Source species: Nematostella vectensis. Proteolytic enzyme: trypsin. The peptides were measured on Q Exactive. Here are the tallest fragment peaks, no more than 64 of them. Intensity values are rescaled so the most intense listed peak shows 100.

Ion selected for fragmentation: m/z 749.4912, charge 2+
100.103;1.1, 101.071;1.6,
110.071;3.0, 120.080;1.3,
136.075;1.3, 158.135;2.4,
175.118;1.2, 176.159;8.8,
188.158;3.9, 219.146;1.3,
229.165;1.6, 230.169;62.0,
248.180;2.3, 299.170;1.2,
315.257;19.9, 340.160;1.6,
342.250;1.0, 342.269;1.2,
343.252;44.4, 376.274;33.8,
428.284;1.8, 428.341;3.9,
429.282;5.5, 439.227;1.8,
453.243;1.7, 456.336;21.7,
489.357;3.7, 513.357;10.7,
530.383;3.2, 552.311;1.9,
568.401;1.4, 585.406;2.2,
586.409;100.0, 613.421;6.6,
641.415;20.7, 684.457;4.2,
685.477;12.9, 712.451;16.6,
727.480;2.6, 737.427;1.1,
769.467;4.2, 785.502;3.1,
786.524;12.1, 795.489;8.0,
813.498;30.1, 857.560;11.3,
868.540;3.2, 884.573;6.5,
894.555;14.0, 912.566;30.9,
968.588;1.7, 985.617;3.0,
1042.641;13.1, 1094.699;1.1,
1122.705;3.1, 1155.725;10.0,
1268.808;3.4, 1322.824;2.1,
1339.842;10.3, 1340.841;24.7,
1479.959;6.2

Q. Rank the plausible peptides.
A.
1. [+229.1629]-LLGQATVPLK[+229.1629]: near certain

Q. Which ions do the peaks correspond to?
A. immonium Q at 101.07; cleaved tag at 230.17; internal-LGQ at 299.17; a1+ at 315.26; b1+ at 343.25; y1+ at 376.27; a2+ at 428.34; y6++ at 429.28; b2+ at 456.34; y2+ at 489.36; b3+ at 513.36; y3-H2O+ at 568.40; y3+ at 586.41; a4+ at 613.42; b4+ at 641.42; a5+ at 684.46; y4+ at 685.48; b5+ at 712.45; a6+ at 785.50; y5+ at 786.52; b6-H2O+ at 795.49; b6+ at 813.50; y6+ at 857.56; a7+ at 884.57; b7-H2O+ at 894.56; b7+ at 912.57; y7-NH3+ at 968.59; y7+ at 985.62; y8+ at 1042.64; b9+ at 1122.71; y9+ at 1155.73

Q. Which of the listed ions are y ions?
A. y1, y2, y3, y4, y5, y6, y7, y8 and y9.